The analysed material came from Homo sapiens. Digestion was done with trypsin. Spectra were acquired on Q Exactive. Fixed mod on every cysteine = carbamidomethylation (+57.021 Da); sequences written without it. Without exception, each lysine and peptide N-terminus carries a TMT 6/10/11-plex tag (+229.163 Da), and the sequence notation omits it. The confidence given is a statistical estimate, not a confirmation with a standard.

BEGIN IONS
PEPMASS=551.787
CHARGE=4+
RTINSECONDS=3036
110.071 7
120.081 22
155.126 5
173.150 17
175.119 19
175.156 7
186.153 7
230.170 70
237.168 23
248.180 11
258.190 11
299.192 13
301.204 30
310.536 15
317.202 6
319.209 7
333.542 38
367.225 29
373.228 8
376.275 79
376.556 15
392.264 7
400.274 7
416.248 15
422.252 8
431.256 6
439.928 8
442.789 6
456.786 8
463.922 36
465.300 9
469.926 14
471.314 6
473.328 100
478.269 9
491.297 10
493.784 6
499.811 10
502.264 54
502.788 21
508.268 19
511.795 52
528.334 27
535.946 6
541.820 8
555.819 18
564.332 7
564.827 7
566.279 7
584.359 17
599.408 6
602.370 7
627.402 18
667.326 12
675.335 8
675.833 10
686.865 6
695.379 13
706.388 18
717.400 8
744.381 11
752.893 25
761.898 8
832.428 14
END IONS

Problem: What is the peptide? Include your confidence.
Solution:
#1 GRKES(ph)EFDDEPK (prob. 99%)

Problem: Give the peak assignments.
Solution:
120.081  Imm-F
230.170  whole tag
237.168  y(2)^2
310.536  b(4)^3
376.275  y(1)
392.264  b(3)-NH3^2
456.786  b(4)-NH3^2
465.300  b(4)^2
473.328  y(2)
499.811  b(5)-H3PO4^2
564.332  b(6)-H3PO4^2
584.359  y(3)-H2O
602.370  y(3)
695.379  b(8)-H3PO4^2
717.400  y(4)
752.893  b(9)-H3PO4^2
832.428  y(5)